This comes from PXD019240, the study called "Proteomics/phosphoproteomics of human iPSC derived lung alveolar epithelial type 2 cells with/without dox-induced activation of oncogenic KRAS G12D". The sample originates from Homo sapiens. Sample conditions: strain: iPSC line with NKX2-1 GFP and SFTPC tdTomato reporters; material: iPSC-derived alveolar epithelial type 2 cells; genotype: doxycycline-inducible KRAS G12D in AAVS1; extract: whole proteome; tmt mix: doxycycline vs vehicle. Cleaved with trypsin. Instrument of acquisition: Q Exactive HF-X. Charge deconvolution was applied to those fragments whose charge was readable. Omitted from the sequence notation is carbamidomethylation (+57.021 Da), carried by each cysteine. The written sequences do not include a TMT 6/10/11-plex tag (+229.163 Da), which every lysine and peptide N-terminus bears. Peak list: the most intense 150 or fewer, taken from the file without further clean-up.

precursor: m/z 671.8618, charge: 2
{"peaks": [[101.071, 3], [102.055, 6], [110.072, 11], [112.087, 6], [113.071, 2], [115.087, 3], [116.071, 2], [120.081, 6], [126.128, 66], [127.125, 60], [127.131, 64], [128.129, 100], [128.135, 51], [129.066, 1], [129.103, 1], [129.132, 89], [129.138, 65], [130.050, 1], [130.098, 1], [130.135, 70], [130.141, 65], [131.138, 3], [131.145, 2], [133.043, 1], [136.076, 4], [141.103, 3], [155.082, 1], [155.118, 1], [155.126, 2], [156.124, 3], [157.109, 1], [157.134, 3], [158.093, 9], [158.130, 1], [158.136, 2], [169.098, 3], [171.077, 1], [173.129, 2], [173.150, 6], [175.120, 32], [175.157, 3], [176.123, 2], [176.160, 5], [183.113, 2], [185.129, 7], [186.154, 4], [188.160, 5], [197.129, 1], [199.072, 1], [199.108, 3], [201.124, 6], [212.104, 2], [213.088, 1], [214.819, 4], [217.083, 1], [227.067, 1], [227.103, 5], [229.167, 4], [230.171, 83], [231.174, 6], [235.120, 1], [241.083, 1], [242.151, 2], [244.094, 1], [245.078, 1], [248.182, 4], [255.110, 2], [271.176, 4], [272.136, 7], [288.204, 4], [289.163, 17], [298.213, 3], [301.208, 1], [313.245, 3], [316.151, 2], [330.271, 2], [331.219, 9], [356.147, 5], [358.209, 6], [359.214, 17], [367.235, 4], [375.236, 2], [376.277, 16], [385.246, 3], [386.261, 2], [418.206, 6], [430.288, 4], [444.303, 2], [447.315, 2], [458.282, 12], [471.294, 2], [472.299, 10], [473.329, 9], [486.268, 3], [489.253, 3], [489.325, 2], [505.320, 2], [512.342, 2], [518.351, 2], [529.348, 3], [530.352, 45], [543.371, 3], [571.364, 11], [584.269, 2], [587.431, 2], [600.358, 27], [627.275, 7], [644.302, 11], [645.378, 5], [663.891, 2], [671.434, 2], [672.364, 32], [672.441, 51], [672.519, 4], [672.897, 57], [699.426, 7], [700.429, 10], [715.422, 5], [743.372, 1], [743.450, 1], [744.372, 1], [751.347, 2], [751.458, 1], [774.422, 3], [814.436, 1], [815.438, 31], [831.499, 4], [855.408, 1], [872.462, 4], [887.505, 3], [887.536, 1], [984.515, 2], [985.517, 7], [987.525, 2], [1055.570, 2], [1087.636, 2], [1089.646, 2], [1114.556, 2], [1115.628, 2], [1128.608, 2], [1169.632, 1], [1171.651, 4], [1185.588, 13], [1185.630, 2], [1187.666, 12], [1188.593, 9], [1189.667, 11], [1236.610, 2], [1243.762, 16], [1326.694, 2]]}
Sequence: ELQVPEENR
Confidence in the match: high, 99%
PTMs: only the fixed ones | Calculated monoisotopic mass: 1341.7091 Da | Matched intensity: 60% | Observed mass: 1341.709 Da | Residues the ladder does not order: P5-E6
What each peak is: immonium Q at 101.07 | immonium E at 102.06 | immonium R-NH3 at 112.09 | tag reporter at 126.13 | tag reporter at 127.13 | tag reporter at 127.13 | tag reporter at 128.13 | tag reporter at 128.14 | tag reporter at 129.13 | tag reporter at 129.14 | tag reporter at 130.14 | tag reporter at 130.14 | tag reporter at 131.14 | tag reporter at 131.15 | y1-H2O at 157.11 | y1-NH3 at 158.09 | y1 at 175.12 | y1 iso1 at 176.12 | whole tag at 230.17 | whole tag iso1 at 231.17 | y2-NH3 at 272.14 | y2 at 289.16 | a1 at 331.22 | internal-PEE at 356.15 | b1 at 359.21 | y3 at 418.21 | a2 at 444.30 | b2 at 472.30 | b3 at 600.36 | y5-NH3 at 627.28 | y5 at 644.30 | a4 at 671.43 | b4 at 699.43 | y6 at 743.37 | y8 at 984.52